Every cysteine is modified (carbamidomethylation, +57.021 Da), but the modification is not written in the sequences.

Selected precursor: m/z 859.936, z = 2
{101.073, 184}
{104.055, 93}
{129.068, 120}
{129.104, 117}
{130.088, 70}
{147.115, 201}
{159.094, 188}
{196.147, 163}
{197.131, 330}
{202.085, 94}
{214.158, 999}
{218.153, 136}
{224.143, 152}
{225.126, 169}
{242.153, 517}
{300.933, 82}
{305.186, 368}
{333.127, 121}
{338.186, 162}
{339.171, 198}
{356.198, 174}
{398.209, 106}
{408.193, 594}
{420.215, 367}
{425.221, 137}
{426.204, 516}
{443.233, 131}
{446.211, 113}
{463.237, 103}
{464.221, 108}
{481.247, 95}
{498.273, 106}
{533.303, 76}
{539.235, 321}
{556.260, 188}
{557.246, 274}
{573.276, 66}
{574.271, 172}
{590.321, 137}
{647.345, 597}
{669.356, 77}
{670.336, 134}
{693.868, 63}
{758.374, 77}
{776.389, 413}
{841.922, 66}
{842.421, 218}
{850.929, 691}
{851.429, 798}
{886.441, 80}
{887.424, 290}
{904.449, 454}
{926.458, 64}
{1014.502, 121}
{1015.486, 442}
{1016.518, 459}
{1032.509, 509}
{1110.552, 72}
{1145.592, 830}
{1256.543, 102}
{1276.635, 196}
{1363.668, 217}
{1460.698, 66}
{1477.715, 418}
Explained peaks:
- a1, 101.073
- imm. M, 104.055
- y1-H2O, 129.104
- y1-NH3, 130.088
- y1, 147.115
- internal NS, 202.085
- a2, 214.158
- y2, 218.153
- b2-H2O, 224.143
- b2-NH3, 225.126
- b2, 242.153
- y3, 305.186
- internal NSM, 333.127
- b3-H2O, 338.186
- b3-NH3, 339.171
- b3, 356.198
- y4, 420.215
- b4-H2O, 425.221
- b4-NH3, 426.204
- b4, 443.233
- internal INSM, 446.211
- y5, 533.303
- b5-H2O, 556.260
- b5-NH3, 557.246
- b5, 574.271
- y6, 590.321
- y7, 647.345
- b6-NH3, 670.336
- y8-H2O, 758.374
- y8, 776.389
- prec-H2O++, 850.929
- prec-H2O++ isotope, 851.429
- y9-H2O, 886.441
- y9-NH3, 887.424
- y9, 904.449
- b8-NH3, 926.458
- y10-H2O, 1014.502
- y10-NH3, 1015.486
- y10, 1032.509
- y11, 1145.592
- y12, 1276.635
- y13, 1363.668
- y14-NH3, 1460.698
- y14, 1477.715
Shortlist:
1. QINSMLQQEGGIDSAK | 0.99
Formula: C70H119N21O27S | Cleavages seen: 14 of 15 | Protein match: Global transcriptional regulator CodY (codY, A0AAW9K762) | Residues: 10-25 | Protein's organism: Carnobacterium maltaromaticum | Observed mass: 1717.857 Da

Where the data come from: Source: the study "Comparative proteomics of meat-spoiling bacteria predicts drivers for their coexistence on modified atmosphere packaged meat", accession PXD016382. Cleavage enzyme: trypsin. MS2 spectra: HCD, acquired on Q Exactive HF-X.